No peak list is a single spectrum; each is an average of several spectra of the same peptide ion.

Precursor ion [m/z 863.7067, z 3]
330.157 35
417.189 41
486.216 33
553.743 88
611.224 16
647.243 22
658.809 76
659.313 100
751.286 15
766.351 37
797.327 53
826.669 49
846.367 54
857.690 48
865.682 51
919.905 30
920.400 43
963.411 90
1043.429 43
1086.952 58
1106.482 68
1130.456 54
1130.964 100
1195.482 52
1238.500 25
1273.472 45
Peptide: LSESSC[+57.0215]SFC[+57.0215]SQPLPSMHYESQK
Assignment confidence: high
Modifications: carbamidomethylation on C6 and carbamidomethylation on C9
Chemical formula: C108H165N29O39S3
Matched intensity: 82%
Bonds covered: 10 of 21
Order not fixed by the main ion series: S2-E3, S10-Q11, P12-L13, P14-K22
Ions assigned:
y9: 1106.482
y9²⁺: 553.743
y11²⁺: 658.809
y13²⁺: 766.351
y14²⁺: 846.367
y15²⁺: 919.905
y16²⁺: 963.411
y17²⁺: 1043.429
y18²⁺: 1086.952
y19²⁺: 1130.456
y21²⁺: 1238.500
b3: 330.157
b4: 417.189
b7: 751.286
b11: 1273.472
b5-H2O: 486.216
p-H2O³⁺: 857.690
y11²⁺ isotope: 659.313
y15²⁺ isotope: 920.400
y19²⁺ isotope: 1130.964

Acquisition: The sample under study is from Zea mays. The spectra were recorded with CID fragmentation.